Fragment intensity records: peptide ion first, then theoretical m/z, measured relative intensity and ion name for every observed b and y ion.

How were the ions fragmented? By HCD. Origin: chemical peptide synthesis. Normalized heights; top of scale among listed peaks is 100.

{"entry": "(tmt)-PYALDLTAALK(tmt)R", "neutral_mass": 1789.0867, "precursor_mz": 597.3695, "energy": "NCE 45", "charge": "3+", "peaks": [[175.119, 100, "y1"], [490.286, 27, "b2"], [501.337, 19, "y7²⁺"], [561.323, 52, "b3"], [615.393, 7, "y9²⁺"], [650.911, 6, "y10²⁺"], [674.407, 17, "b4"], [716.498, 8, "y4"], [787.535, 10, "y5"], [789.434, 79, "b5"], [888.583, 11, "y6"], [902.518, 7, "b6"], [1001.667, 18, "y7"], [1074.603, 9, "b8"], [1116.694, 14, "y8"], [1229.778, 8, "y9"], [1300.815, 11, "y10"], [1463.878, 8, "y11"]]}

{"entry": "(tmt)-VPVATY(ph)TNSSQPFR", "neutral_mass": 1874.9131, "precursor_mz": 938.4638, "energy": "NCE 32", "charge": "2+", "peaks": [[175.119, 6, "y1"], [329.239, 100, "b1"], [419.240, 11, "y3"], [426.291, 3, "b2"], [525.360, 10, "b3"], [547.299, 3, "y4"], [596.397, 5, "b4"], [634.331, 2, "y5"], [697.445, 2, "b5"], [721.363, 3, "y6"], [774.348, 9, "y13²⁺"], [835.406, 2, "y7"], [936.453, 4, "y8"], [1179.483, 2, "y9"], [1242.597, 1, "b9"], [1280.531, 6, "y10"], [1351.568, 11, "y11"], [1457.688, 2, "b11"], [1547.689, 54, "y13"]]}

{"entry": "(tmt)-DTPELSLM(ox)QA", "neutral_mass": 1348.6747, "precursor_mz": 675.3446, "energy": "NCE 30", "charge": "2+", "peaks": [[218.114, 61, "y2"], [345.197, 32, "b1"], [365.149, 74, "y3"], [446.245, 27, "b2"], [478.233, 10, "y4"], [543.298, 16, "b3"], [672.340, 58, "b4"], [785.424, 69, "b5"], [872.456, 100, "b6"], [985.540, 91, "b7"], [1132.576, 44, "b8"]]}

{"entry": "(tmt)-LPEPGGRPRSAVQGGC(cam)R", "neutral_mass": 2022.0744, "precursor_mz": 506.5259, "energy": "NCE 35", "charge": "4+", "peaks": [[175.119, 7, "y1"], [343.254, 27, "b1"], [392.171, 1, "y3"], [397.238, 2, "b9³⁺"], [440.307, 2, "b2"], [449.193, 8, "y4"], [468.777, 2, "b7²⁺"], [485.585, 100, "y14³⁺"], [525.637, 1, "b13³⁺"], [544.275, 7, "y10²⁺"], [544.644, 1, "b14³⁺"], [560.950, 17, "y16³⁺"], [563.651, 4, "b15³⁺"], [569.350, 41, "b3"], [577.251, 7, "y5"], [616.995, 2, "b16³⁺"], [622.325, 2, "y11²⁺"], [676.320, 2, "y6"], [679.347, 1, "y13²⁺"], [727.873, 4, "y14²⁺"], [747.357, 2, "y7"], [834.389, 2, "y8"], [840.921, 3, "y16²⁺"]]}

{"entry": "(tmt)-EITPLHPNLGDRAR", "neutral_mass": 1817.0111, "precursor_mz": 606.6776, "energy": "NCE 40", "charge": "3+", "peaks": [[175.119, 32, "y1"], [201.632, 12, "y3²⁺"], [246.156, 16, "y2"], [344.198, 3, "y6²⁺"], [359.213, 37, "b1"], [402.257, 20, "y3"], [449.746, 51, "y8²⁺"], [460.774, 4, "b6²⁺"], [472.297, 37, "b2"], [517.284, 1, "y4"], [518.276, 5, "y9²⁺"], [566.322, 3, "b8²⁺"], [573.345, 100, "b3"], [623.344, 7, "y11²⁺"], [670.397, 16, "b4"], [673.868, 2, "y12²⁺"], [687.390, 5, "y6"], [708.888, 1, "b11²⁺"], [730.410, 3, "y13²⁺"], [783.481, 76, "b5"], [786.938, 2, "b12²⁺"], [801.433, 5, "y7"], [822.457, 5, "b13²⁺"], [898.485, 18, "y8"], [920.540, 7, "b6"], [1035.544, 1, "y9"], [1131.636, 1, "b8"], [1245.681, 1, "y11"]]}

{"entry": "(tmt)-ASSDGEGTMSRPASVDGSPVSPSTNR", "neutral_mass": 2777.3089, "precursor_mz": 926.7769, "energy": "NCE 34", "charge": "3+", "peaks": [[175.119, 14, "y1"], [301.207, 14, "b1"], [574.294, 14, "y5"], [590.298, 52, "b4"], [654.806, 38, "b11²⁺"], [661.326, 10, "y6"], [776.362, 19, "b6"], [857.448, 14, "y8"], [889.415, 100, "b16²⁺"], [934.432, 14, "b8"], [961.442, 19, "b18²⁺"], [1001.501, 95, "y10"], [1001.984, 24, "y20²⁺"], [1059.502, 10, "b20²⁺"], [1095.016, 52, "y22²⁺"], [1103.018, 14, "b21²⁺"], [1116.528, 10, "y11"], [1152.504, 10, "b10"], [1239.562, 14, "y25²⁺"], [1302.606, 10, "b25²⁺"], [1470.718, 19, "y15"]]}

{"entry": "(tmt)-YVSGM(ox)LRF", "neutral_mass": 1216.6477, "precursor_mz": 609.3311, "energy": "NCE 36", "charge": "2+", "peaks": [[166.086, 15, "y1"], [322.187, 8, "y2"], [393.234, 69, "b1"], [435.271, 18, "y3"], [492.302, 47, "b2"], [526.792, 18, "b7²⁺"], [579.334, 36, "b3"], [636.355, 100, "b4"], [726.360, 9, "y6"], [783.391, 50, "b5"], [825.429, 11, "y7"], [896.475, 9, "b6"]]}

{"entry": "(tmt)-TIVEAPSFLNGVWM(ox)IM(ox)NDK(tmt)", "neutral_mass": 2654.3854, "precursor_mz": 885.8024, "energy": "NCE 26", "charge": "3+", "peaks": [[376.276, 52, "y1"], [433.236, 12, "y5²⁺"], [491.303, 26, "y2"], [506.754, 32, "y6²⁺"], [599.794, 88, "y7²⁺"], [605.346, 44, "y3"], [672.413, 18, "b4"], [677.838, 24, "y9²⁺"], [743.450, 100, "b5"], [752.381, 100, "y4"], [865.465, 64, "y5"], [927.535, 18, "b7"], [1012.500, 54, "y6"], [1074.603, 28, "b8"], [1187.687, 24, "b9"], [1198.580, 78, "y7"], [1301.730, 18, "b10"], [1457.820, 30, "b12"]]}

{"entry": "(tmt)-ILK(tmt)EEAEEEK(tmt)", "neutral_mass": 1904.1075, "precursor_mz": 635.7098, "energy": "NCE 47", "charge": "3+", "peaks": [[343.254, 100, "b1"], [376.276, 57, "y1"], [407.302, 12, "b3²⁺"], [456.338, 38, "b2"], [471.823, 14, "b4²⁺"], [505.318, 27, "y2"], [536.344, 22, "b5²⁺"], [571.863, 7, "b6²⁺"], [634.361, 20, "y3"], [636.384, 11, "b7²⁺"], [700.906, 3, "b8²⁺"], [725.396, 3, "y8²⁺"], [763.404, 11, "y4"], [765.427, 2, "b9²⁺"], [781.938, 5, "y9²⁺"], [813.596, 3, "b3"], [834.441, 13, "y5"], [942.639, 2, "b4"], [963.483, 7, "y6"], [1071.681, 3, "b5"], [1092.526, 7, "y7"], [1271.761, 1, "b7"]]}

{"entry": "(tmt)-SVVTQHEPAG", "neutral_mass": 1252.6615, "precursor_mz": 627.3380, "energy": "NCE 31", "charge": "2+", "peaks": [[147.076, 8, "y2"], [244.129, 53, "y3"], [373.172, 3, "y4"], [416.271, 3, "b2"], [441.256, 48, "b6²⁺"], [505.777, 100, "b7²⁺"], [515.339, 12, "b3"], [554.303, 13, "b8²⁺"], [589.822, 7, "b9²⁺"], [616.387, 7, "b4"], [744.445, 61, "b5"], [881.504, 24, "b6"], [1010.547, 61, "b7"]]}

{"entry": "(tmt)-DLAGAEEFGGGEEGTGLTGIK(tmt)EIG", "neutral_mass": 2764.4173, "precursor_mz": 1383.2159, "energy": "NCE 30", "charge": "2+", "peaks": [[345.197, 47, "b1"], [458.281, 30, "b2"], [529.318, 42, "b3"], [586.340, 21, "b4"], [657.377, 36, "b5"], [675.424, 43, "y4"], [786.419, 47, "b6"], [845.529, 22, "y6"], [915.462, 61, "b7"], [946.577, 27, "y7"], [1062.531, 47, "b8"], [1116.683, 20, "y9"], [1119.552, 18, "b9"], [1176.573, 13, "b10"], [1211.121, 5, "y23²⁺"], [1224.637, 47, "b21²⁺"], [1233.595, 7, "b11"], [1274.752, 35, "y11"], [1289.158, 80, "b22²⁺"], [1345.700, 100, "b23²⁺"], [1362.637, 18, "b12"], [1403.794, 17, "y12"], [1491.680, 29, "b13"], [1589.858, 6, "y14"], [1646.880, 8, "y15"], [1649.749, 6, "b15"], [1703.901, 22, "y16"], [1850.970, 16, "y17"]]}

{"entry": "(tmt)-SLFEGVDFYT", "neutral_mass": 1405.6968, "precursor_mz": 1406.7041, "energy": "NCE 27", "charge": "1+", "peaks": [[317.202, 5, "b1"], [430.286, 13, "b2"], [577.355, 20, "b3"], [706.397, 44, "b4"], [763.419, 21, "b5"], [830.357, 1, "y7"], [862.487, 49, "b6"], [977.514, 100, "b7"], [1090.509, 1, "y9"], [1124.583, 59, "b8"], [1287.646, 68, "b9"]]}

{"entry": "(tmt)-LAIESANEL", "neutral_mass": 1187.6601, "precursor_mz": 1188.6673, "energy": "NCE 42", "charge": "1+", "peaks": [[343.254, 89, "b1"], [414.291, 100, "b2"], [527.375, 25, "b3"], [656.418, 25, "b4"], [743.450, 9, "b5"], [814.487, 2, "b6"], [928.530, 1, "b7"]]}